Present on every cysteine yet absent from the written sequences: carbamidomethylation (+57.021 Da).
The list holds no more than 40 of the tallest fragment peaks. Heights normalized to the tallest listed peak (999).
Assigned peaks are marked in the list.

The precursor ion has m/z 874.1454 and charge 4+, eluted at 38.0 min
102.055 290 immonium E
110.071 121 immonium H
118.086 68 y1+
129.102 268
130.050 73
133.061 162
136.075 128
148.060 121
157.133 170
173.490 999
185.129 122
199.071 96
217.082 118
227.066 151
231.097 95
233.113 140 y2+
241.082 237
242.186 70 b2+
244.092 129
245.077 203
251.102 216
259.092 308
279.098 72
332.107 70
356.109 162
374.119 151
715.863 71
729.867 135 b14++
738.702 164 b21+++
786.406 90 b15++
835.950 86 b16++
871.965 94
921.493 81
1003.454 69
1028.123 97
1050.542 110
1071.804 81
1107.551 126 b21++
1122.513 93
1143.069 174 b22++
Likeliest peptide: LKCGSGPVHISGQHLVAVEEDAESEDEEEEDV
ID confidence: good, 90%
PTMs: only the fixed ones
Elemental formula: C144H225N39O60S
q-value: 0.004
Observed mass: 3492.552 Da
Peptide ends: one end was not made by the enzyme
Stretches of unproven order: L1-K2, C3-H14, A17-D21, E23-E30

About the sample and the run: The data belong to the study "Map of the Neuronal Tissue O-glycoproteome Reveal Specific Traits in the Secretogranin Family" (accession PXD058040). The sample is from Homo sapiens. Recorded for this sample: strain: SH-SY5Y; material: conditioned culture medium (secretome); genotype: wild type; medium: serum-free RPMI. Protease: trypsin. How were the spectra acquired? On Orbitrap Fusion, using HCD.